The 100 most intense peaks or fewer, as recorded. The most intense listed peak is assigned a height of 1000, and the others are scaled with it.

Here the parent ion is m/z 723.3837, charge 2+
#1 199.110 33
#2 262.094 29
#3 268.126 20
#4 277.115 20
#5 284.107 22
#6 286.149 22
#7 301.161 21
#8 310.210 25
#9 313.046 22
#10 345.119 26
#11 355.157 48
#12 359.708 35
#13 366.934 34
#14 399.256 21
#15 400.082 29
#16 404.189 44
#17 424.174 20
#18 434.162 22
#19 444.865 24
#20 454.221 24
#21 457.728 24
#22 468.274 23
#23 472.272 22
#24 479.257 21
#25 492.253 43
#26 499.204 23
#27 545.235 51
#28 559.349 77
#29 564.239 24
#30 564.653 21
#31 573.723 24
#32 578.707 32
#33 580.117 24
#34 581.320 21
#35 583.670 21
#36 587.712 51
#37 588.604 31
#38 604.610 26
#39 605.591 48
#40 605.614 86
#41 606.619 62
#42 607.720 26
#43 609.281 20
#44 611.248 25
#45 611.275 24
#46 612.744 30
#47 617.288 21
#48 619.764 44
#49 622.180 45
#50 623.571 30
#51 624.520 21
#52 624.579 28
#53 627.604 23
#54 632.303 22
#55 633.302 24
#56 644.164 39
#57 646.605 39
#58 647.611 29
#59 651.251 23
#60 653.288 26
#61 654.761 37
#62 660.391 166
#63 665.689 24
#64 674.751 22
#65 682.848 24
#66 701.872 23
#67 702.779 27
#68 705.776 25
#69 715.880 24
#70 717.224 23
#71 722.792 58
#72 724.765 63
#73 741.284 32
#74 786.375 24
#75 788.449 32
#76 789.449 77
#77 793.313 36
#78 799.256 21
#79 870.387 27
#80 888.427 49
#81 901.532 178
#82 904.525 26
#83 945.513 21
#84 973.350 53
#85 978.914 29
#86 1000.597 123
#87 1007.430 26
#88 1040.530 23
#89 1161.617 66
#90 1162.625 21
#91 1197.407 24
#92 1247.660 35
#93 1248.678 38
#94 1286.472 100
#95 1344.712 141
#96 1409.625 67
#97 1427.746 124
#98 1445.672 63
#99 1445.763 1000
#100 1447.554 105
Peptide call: TPSC[Carbamidomethyl]VLQTLGLEK, high
PTMs: carbamidomethylation on C4
Precursor mass error: -4.6 ppm
Explained intensity: 39%
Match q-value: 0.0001
Taxon: Bos taurus
Fragment annotation: 199.11 (b2), 268.13 (b3-18), 545.24 (b5), 559.35 (y5), 660.39 (y6), 786.38 (b7), 788.45 (y7), 870.39 (b8-17), 901.53 (y8), 1000.60 (y9), 1247.66 (y11), 1344.71 (y12), 1445.76 (precursor)

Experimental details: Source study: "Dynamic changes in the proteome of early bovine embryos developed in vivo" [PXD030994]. Sample from Bos taurus. Protease: trypsin. The instrument was timsTOF Pro.